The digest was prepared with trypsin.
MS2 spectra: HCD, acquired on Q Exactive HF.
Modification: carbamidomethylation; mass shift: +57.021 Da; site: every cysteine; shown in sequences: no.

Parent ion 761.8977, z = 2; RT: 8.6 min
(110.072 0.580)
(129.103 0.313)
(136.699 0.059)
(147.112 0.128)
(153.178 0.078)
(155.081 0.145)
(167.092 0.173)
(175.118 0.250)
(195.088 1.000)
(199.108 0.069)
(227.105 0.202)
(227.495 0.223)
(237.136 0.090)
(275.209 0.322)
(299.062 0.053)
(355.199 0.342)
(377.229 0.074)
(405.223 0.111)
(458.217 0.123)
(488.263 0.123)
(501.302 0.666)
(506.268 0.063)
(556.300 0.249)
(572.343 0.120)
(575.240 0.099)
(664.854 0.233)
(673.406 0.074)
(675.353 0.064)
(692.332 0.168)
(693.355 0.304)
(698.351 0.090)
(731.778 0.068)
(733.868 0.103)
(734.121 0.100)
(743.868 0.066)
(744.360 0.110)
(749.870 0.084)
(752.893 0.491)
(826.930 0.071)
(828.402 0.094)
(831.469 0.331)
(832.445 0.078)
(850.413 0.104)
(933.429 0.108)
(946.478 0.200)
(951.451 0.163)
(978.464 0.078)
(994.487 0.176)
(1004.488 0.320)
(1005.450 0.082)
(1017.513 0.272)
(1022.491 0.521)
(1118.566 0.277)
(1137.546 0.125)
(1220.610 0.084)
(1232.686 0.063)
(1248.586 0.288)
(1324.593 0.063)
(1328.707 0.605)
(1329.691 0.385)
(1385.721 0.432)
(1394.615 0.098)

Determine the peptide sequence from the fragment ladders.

The 2+ precursor ion, m/z 761.8977, has neutral mass 1521.781 Da.

y ions, from the C-terminus, starting at water plus a proton (19.018):
y1 147.112: +128.094 = K
y2 275.209: +128.097 = K
y4 501.302: +226.093 = possibly E + P (order not shown)
y5 572.343: +71.041 = A
y? 831.469: +259.126 = possibly K + M (order not shown)
y? 946.478: +115.009 = D
y? 1017.513: +71.035 = A
y? 1118.566: +101.053 = T
y? 1328.707: +210.141 = possibly L/I + P (order not shown)
y? 1385.721: +57.014 = G
Delta mass, final y ion to intact peptide (MH+): 137.07 = H

Start at 1.007 (a proton) and follow the b series from the N-terminus:
b2 195.088: +194.081 = possibly G + H (order not shown)
b4 405.223: +210.135 = possibly L/I + P (order not shown)
b5 506.268: +101.045 = T
b? 692.332: +186.064 = possibly W, or A + D, or E + G (order not shown)
b? 850.413: +158.081 = possibly A + S, or G + T (order not shown)
b? 951.451: +101.038 = T
b? 1022.491: +71.040 = A
b? 1248.586: +226.095 = possibly E + P (order not shown)
From the last b ion to the whole peptide (MH+ - H2O): 256.19 = maybe K + K

Together the steps give HG<210.135>TAD<158.081>TA<226.095>KK, with each open stretch written as its mass.

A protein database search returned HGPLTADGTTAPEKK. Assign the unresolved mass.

210.135 = PL (calculated 210.137)
158.081 = GT (calculated 158.069)
226.095 = PE (calculated 226.095)
Calculated mass 1521.779 Da; observed 1521.781 Da.

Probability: 99%
Ion assignments: 195.088 = b2+ | 501.302 = y4+ | 1328.707 = y13+ | 110.072 = imm H | 1022.491 = b11+ | 752.893 = precursor-H2O++ | 1385.721 = y14+ | 355.199 = internal-PEK | 831.469 = y8+ | 275.209 = y2+ | 1004.488 = b11-H2O+ | 129.103 = y1-H2O+ | 693.355 = y14++ | 1248.586 = b13+ | 1118.566 = y11+ | 1017.513 = y10+ | 664.854 = y13++ | 946.478 = y9+ | 994.487 = a11+ | 167.092 = a2+ | 692.332 = b7+ | 951.451 = b10+ | 155.081 = internal-GP | 147.112 = y1+ | 488.263 = b5-H2O+ | 572.343 = y5+ | 405.223 = b4+ | 933.429 = b10-H2O+ | 850.413 = b9+ | 377.229 = a4+ | 506.268 = b5+